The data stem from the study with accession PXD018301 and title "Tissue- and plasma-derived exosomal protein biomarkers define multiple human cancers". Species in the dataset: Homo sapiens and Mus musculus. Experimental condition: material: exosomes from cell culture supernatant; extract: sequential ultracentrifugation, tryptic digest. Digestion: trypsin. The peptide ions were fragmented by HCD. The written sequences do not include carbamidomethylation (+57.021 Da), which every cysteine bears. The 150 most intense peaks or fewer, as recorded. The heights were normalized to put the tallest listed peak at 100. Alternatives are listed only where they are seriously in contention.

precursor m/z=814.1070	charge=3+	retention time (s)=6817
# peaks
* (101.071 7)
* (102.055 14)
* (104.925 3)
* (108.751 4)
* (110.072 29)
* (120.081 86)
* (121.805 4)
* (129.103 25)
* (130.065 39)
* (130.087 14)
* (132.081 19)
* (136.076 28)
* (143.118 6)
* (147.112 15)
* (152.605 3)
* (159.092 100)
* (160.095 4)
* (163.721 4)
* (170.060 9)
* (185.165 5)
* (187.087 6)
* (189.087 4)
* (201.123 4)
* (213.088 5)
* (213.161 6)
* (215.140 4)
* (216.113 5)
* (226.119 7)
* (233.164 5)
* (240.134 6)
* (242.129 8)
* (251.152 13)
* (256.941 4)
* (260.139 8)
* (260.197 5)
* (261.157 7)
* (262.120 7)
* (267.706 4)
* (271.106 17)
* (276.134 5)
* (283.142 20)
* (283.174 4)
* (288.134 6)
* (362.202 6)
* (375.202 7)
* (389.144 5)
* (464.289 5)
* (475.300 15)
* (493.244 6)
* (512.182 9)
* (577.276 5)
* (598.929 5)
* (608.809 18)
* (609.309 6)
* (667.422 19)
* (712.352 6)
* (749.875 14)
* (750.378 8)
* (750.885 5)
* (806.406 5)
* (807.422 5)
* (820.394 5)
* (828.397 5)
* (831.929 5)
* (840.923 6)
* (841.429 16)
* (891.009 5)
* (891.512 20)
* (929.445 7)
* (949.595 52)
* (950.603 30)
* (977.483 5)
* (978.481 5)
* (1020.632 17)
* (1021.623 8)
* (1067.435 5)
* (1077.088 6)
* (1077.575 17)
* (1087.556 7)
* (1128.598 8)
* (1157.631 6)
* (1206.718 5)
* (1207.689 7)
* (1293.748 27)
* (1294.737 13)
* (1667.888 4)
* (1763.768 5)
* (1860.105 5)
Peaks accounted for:
m/z 147.112: y1
m/z 667.422: y6
m/z 949.595: y9
m/z 475.300: y9++
m/z 1020.632: y10
m/z 1206.718: y11
m/z 1293.748: y12
m/z 891.009: y16++
m/z 1077.088: y20++
m/z 288.134: b2
m/z 129.103: y1-H2O
m/z 130.087: y1-NH3
m/z 260.139: a2
m/z 226.119: int(APG)
m/z 283.174: int(PGK)
m/z 375.202: int(INF)
m/z 120.081: immonium F
m/z 159.092: immonium W
m/z 160.095: immonium W M+1
m/z 950.603: y9 M+1
Putative peptide: WTDGSIINFISWAPGKPRPIGK
Match confidence: 90%
Other candidates: none close
Modifications: none
Calculated monoisotopic mass: 2439.3063 Da
Precursor mass error: -2.9 ppm
Explained intensity: 44%
Bonds covered: 8 of 21
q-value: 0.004
From protein: C-type mannose receptor 2 (Mrc2, Q64449)
Location: 901-922